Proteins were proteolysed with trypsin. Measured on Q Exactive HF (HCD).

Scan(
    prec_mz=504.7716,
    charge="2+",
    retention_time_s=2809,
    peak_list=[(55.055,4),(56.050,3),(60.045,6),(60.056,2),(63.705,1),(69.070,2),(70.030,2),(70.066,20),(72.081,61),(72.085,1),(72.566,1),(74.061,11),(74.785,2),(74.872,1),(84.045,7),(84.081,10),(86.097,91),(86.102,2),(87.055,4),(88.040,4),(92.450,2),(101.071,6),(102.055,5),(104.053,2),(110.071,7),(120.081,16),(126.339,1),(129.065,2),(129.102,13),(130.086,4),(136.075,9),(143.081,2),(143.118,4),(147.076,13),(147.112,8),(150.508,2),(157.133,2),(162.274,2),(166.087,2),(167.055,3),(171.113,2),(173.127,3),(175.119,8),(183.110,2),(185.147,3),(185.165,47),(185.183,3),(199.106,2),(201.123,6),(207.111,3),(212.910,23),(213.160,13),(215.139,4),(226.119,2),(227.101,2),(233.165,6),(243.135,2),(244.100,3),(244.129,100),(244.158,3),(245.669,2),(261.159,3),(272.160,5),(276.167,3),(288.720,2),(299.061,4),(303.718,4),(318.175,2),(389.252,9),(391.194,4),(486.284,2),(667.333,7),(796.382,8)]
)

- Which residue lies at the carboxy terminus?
  That is arginine (R).

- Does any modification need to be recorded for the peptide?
  No, none.

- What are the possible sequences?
  VIEYDLTR
Probability correct: 95%
Next best: n/a

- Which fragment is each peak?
  * 72.081 = Imm-V
* 74.061 = Imm-T
* 84.045 = Imm-E-H2O
* 86.097 = Imm-L/I
* 88.040 = Imm-D
* 102.055 = Imm-E
* 136.075 = Imm-Y
* 175.119 = y1
* 185.165 = a2
* 213.160 = b2
* 215.139 = internal LT
* 243.135 = internal IE
* 244.129 = y4-NH3++
* 276.167 = y2
* 389.252 = y3
* 667.333 = y5
* 796.382 = y6

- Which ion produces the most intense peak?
  The ion y4-NH3++ accounts for m/z 244.129: the last 4 residues (DLTR), charge 2+ after loss of ammonia.

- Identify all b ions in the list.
  b2.

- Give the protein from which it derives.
  ATPase component (PstB) (FTRO_0013610, A0A3F3GZ30), residues 253 to 260.